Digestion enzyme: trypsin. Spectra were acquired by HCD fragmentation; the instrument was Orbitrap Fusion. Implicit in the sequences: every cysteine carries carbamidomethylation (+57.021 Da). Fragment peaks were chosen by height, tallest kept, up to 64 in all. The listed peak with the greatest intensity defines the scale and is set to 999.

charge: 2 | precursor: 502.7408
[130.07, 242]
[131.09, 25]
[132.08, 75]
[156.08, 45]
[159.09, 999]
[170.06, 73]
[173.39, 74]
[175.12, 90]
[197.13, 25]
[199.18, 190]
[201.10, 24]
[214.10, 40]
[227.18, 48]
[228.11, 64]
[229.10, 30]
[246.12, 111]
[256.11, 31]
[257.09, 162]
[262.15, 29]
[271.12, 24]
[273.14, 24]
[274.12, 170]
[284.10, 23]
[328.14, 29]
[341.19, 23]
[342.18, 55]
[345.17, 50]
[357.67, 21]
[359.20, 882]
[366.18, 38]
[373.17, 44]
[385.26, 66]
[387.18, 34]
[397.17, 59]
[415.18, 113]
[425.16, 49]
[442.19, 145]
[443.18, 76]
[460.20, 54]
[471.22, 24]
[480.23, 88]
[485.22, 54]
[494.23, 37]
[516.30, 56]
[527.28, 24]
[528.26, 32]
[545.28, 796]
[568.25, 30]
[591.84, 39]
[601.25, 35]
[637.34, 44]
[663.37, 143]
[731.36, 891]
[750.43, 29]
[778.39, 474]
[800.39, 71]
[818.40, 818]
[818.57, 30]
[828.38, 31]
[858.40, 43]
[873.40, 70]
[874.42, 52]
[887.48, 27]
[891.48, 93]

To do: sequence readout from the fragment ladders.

A neutral mass of 1003.467 Da follows from the precursor at m/z 502.7408 with charge 2+.

The y ions, taken from the C-terminus, build up from water plus a proton (19.018):
y1 175.12: +156.10 = R
y2 262.15: +87.03 = S
y3 359.20: +97.05 = P
y4 545.28: +186.08 = W
y5 731.36: +186.08 = W
y6 818.40: +87.04 = S
Mass difference, last y ion to MH+: 186.07 = W

b-ion series, N-terminus onward, starting at 1.007 (a proton):
b2 274.12: +273.11 = a gap (could be C(+57.02) + L/I, or S + W, in either order)
b3 460.20: +186.08 = W

The matching peptide is WSWWPSR; 1003.466 Da is its calculated mass.

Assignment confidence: 0.99
Peak assignments:
mz,ion
175.12,y1
262.15,y2
359.20,y3
545.28,y4
731.36,y5
366.18,y5++
818.40,y6
274.12,b2
460.20,b3
342.18,y3-NH3
527.28,y4-H2O
528.26,y4-NH3
357.67,y5-NH3++
800.39,y6-H2O
256.11,b2-H2O
442.19,b3-H2O
246.12,a2
494.23,precursor-NH3++
345.17,internal-WW-CO
373.17,internal-WW
159.09,imm. W
Looks chimeric with: LLDFMPIR, charge 2, m/z 502.78; its peaks: b2 227.18, y3 385.26, y4 516.30, y5 663.37, y6 778.39, y7 891.48